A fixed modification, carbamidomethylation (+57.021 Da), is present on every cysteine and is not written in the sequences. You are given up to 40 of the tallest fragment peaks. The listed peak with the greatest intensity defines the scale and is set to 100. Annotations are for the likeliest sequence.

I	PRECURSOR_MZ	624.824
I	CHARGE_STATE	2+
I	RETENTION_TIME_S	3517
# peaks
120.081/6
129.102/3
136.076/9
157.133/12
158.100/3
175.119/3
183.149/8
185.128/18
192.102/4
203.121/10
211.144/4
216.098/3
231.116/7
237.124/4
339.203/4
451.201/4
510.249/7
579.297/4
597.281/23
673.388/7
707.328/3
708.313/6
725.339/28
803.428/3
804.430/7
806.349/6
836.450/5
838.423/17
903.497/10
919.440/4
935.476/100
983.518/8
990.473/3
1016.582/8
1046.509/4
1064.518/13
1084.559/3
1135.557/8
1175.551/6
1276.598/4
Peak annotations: 120.081 immonium F, 157.133 a2, 175.119 y1, 183.149 int PL-CO, 185.128 b2, 211.144 int PL, 216.098 int QS, 339.203 int PLQ, 510.249 y4, 597.281 y5, 707.328 y6-H2O, 708.313 y6-NH3, 725.339 y6, 838.423 y7, 935.476 y8, 1046.509 y9-H2O, 1064.518 y9, 1135.557 y10
Candidate sequences:
1. LAEPLQSGFMR: 0.99
Mods: none
Formula: C55H89N15O16S
Monoisotopic mass: 1247.6332 Da
Share of listed intensity explained: 69%
Cleavages seen: 8 of 10
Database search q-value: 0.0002
Observed mass: 1247.633 Da
Residues whose order the peaks leave open: G8-M10

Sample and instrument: Digestion was done with trypsin. Mass spectrometer: Orbitrap Exploris 480.